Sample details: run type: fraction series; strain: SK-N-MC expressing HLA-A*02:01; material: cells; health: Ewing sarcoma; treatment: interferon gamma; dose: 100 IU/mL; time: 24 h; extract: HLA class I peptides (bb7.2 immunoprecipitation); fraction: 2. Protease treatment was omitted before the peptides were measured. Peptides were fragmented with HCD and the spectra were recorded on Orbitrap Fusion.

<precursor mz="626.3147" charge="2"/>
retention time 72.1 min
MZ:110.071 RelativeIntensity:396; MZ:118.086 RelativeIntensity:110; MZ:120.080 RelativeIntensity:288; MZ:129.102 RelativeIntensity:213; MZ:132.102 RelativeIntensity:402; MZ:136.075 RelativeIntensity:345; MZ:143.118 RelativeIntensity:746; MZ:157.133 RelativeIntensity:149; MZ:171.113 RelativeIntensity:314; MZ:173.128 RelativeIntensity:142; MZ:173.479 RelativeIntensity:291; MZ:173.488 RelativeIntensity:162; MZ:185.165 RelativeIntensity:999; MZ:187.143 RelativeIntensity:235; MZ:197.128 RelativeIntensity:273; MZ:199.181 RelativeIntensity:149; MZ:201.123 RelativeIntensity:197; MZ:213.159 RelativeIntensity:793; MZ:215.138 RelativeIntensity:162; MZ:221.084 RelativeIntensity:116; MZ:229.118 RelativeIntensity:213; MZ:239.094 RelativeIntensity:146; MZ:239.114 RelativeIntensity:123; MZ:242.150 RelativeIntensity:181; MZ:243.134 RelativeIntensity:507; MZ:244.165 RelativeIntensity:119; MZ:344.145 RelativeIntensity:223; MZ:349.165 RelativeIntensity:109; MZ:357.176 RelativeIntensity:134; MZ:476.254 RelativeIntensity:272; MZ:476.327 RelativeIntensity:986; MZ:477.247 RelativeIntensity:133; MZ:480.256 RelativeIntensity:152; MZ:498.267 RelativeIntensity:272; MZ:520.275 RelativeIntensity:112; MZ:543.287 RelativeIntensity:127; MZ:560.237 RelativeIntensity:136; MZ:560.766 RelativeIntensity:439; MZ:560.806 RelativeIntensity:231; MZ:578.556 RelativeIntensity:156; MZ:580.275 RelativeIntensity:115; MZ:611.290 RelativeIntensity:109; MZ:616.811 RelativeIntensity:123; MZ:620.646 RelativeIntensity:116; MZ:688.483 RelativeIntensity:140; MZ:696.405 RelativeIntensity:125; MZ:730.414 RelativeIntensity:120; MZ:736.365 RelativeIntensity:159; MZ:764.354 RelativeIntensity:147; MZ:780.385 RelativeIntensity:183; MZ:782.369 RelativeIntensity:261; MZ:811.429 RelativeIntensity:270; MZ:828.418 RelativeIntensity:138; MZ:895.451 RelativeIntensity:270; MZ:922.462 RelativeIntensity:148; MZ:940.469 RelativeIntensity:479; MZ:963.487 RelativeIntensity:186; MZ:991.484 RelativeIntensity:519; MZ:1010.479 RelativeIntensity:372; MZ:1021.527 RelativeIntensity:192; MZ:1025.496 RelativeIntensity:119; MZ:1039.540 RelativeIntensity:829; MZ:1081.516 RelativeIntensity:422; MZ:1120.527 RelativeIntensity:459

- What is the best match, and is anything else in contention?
  GLADIRDSYEL
Estimated confidence: very high

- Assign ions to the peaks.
  143.118 = a2; 991.484 = b9; 243.134 = y2-H2O; 1120.527 = b10; 560.766 = b10(2+); 1081.516 = y9; 132.102 = y1; 1010.479 = y8; 136.075 = Imm-Y; 171.113 = b2; 895.451 = y7; 782.369 = y6; 963.487 = a9; 242.150 = b3; 764.354 = y6-H2O; 828.418 = b8; 357.176 = b4
Probable co-eluting peptide: VLVEDVVHTQL, charge 2, m/z 626.35; its peaks: 213.159 = b2; 498.267 = y4; 696.405 = y6; 811.429 = y7; 940.469 = y8; 1039.540 = y9